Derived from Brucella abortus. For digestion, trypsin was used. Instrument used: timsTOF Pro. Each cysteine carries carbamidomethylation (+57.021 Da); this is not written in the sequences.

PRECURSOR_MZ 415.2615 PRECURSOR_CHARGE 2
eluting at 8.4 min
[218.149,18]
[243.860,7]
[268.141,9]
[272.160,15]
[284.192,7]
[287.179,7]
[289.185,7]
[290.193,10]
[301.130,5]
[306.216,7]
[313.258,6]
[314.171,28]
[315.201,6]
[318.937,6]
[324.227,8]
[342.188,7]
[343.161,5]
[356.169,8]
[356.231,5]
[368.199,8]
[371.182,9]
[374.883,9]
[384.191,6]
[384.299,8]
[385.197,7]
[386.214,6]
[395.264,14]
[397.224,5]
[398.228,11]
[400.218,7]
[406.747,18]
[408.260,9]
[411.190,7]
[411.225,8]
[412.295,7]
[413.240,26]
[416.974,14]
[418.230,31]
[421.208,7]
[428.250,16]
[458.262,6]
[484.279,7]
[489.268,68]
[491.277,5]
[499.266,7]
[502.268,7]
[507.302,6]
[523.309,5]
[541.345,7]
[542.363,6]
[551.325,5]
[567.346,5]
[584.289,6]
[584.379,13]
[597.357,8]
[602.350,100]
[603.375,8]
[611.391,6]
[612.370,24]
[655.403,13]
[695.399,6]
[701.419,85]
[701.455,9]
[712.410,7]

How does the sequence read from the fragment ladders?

Neutral precursor mass: 828.508 Da, from m/z 415.2615 at charge 2+.

From a start of water plus a proton (19.018), the y ions read from the C-terminal end:
y2 218.149: +199.131 = possibly A + K (order not shown)
y3 289.185: +71.036 = A
y4 418.230: +129.045 = E
y5 489.268: +71.038 = A
y6 602.350: +113.082 = L/I
y7 701.419: +99.069 = V
From: last y ion; to: whole peptide (MH+); difference: 128.10 = K

b fragments, read from the N-terminus, starting with one proton (1.007):
b(n) 412.295: +411.288 = an unread stretch
b(n) 612.370: +200.075 = possibly A + E (order not shown)
The whole peptide (MH+ - H2O) lies 199.14 above the last b ion, matching possibly A + K (order not shown)

The steps fix KVLAEA[199.131], where a mass stands for residues that they leave open. Leu and Ile weigh the same, so both are written L.

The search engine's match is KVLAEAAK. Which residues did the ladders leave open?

199.131: AK, 199.132 by calculation
The whole peptide comes to 828.507 Da, against 828.508 measured.

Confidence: almost certain
Ions assigned:
- y(6), 602.350
- y(7), 701.419
- y(5), 489.268
- y(4), 418.230
- LAE internal, 314.171
- VLAE internal, 413.240
- b(6), 612.370
- p-NH3 2+, 406.747
- y(2), 218.149
- y(3)-NH3, 272.160
- b(4)-NH3, 395.264
- a(6), 584.379
- b(3)-NH3, 324.227
- a(4), 384.299
- y(3), 289.185
- b(4), 412.295
- y(4)-H2O, 400.218
- a(3), 313.258
- AEAA internal, 343.161